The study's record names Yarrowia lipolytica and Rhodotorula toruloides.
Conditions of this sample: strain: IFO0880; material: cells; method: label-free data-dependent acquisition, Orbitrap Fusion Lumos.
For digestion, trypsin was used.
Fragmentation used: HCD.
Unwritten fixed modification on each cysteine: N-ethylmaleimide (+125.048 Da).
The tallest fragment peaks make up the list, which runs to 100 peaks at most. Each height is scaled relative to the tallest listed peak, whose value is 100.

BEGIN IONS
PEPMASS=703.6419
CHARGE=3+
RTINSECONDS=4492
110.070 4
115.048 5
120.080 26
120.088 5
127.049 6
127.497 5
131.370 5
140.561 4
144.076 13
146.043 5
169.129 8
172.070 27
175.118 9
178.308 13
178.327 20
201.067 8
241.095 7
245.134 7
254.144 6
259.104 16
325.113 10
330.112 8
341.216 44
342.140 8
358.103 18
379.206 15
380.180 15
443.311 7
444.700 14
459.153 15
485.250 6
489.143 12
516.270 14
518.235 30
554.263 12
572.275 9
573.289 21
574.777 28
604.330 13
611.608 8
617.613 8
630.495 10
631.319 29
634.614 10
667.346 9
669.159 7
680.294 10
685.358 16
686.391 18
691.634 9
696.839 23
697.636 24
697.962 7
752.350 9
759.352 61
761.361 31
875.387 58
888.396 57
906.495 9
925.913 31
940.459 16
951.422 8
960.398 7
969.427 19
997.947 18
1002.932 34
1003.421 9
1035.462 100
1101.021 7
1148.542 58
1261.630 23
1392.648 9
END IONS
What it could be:
#1 NGSTCEMLLFEGEGHGFR (60%)
#2 NGSTCEMILFEGEGHGFR (35%)
The I/L forms fit the peaks equally well.
Annotated peaks for the leading candidate: {"y(1)+": 175.12, "y(3)+": 379.21, "y(4)+": 516.27, "y(5)+": 573.29, "y(7)+": 759.35, "y(7)++": 380.18, "y(8)+": 888.40, "y(8)++": 444.70, "y(9)+": 1035.46, "y(9)++": 518.24, "y(10)+": 1148.54, "y(10)++": 574.78, "y(11)+": 1261.63, "y(11)++": 631.32, "y(12)++": 696.84, "y(13)++": 761.36, "y(14)++": 875.39, "y(15)++": 925.91, "y(15)+++": 617.61, "y(16)++": 969.43, "y(17)++": 997.95, "b(2)+": 172.07, "b(3)+": 259.10, "y(13)-H2O++": 752.35, "b(3)-H2O+": 241.10, "b(4)-H2O+": 342.14, "a(2)+": 144.08, "precursor-H2O+++": 697.64, "precursor-NH3+++": 697.96, "internal ML": 245.13, "internal TC": 330.11, "internal CE": 358.10, "internal TCE": 459.15, "internal CEM": 489.14, "imm(H)": 110.07, "imm(F)": 120.08}